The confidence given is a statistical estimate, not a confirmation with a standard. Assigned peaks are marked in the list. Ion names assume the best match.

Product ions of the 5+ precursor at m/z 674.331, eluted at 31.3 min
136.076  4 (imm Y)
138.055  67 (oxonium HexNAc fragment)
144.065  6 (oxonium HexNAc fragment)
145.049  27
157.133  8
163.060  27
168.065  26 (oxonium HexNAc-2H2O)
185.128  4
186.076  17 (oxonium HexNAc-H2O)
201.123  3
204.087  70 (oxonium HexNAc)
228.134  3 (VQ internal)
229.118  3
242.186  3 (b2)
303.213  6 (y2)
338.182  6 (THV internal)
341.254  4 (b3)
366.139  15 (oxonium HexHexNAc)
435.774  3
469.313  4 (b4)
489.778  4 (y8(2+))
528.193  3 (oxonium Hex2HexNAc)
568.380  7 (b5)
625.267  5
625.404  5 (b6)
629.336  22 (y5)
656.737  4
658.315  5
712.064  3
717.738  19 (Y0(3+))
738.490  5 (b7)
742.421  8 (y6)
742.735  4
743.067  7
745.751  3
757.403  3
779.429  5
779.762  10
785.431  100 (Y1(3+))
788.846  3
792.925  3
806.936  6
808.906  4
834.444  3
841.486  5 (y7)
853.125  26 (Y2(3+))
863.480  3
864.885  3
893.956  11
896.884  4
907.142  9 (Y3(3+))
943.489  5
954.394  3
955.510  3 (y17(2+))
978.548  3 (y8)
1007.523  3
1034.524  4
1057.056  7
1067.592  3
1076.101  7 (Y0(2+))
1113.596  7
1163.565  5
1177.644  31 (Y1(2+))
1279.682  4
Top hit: KLVQVGIYN(HexNAc2Hex5)GTHVIPNDRK (high, 90%)
Chemical formula: C142H235N31O62; Theoretical neutral mass: 3366.6189 Da; Bonds covered: 11 of 18; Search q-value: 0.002; Protein: Glutamate receptor ionotropic, NMDA 1 (Grin1, P35438); Location: 360-378; Species: Mus musculus; Neutral mass: 3366.619 Da

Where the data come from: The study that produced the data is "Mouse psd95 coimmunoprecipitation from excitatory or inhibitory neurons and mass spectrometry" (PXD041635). The analysed material came from Mus musculus. The sample: genotype: PSD95-GFP knock-in, Cre in vGAT inhibitory neurons; neuron type: inhibitory; extract: GFP nanobody pull-down of PSD95 complexes. For digestion, trypsin was used. Peptides were fragmented with HCD and the spectra were recorded on LTQ.